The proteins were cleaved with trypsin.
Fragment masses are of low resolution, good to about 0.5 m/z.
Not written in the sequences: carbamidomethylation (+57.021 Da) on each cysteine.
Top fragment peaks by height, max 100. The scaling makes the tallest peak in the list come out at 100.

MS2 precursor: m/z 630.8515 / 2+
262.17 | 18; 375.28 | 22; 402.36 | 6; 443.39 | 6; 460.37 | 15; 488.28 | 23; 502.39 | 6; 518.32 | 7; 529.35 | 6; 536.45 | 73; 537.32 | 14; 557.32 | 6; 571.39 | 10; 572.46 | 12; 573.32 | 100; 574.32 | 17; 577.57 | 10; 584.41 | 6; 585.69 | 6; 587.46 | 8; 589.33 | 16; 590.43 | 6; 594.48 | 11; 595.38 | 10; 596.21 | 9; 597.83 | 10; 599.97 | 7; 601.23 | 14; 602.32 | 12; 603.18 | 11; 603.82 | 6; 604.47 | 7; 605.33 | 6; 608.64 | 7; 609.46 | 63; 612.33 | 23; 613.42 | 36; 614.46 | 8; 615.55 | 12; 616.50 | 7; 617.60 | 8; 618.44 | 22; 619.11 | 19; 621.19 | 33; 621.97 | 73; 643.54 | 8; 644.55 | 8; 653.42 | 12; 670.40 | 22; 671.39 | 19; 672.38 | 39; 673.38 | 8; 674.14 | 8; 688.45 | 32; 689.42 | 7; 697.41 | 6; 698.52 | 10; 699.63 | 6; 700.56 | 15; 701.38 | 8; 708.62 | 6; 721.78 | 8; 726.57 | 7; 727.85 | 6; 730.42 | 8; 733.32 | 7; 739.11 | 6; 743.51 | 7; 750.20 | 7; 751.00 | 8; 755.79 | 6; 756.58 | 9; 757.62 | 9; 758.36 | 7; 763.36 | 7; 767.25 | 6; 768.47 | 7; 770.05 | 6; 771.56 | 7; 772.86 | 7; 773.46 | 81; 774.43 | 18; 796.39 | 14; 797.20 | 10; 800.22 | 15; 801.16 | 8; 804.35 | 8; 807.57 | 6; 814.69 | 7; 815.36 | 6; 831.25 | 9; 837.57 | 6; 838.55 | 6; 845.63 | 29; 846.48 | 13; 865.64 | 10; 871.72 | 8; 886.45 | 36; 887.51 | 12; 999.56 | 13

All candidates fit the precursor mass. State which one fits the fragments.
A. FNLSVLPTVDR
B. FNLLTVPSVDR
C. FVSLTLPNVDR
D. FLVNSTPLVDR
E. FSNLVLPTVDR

Final answer: B, FNLLTVPSVDR.

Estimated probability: 99%
Ion assignments:
573.32: y5
773.46: y7
621.97: p-H2O^2
672.38: y6
886.45: y8
688.45: b6
488.28: b4
670.40: b6-H2O
375.28: b3
774.43: y7+i
262.17: b2
574.32: y5+i
589.33: b5
460.37: a4
999.56: y9
887.51: y8+i
571.39: b5-H2O
673.38: y6+i
768.47: b7-NH3
689.42: b6+i
590.43: b5+i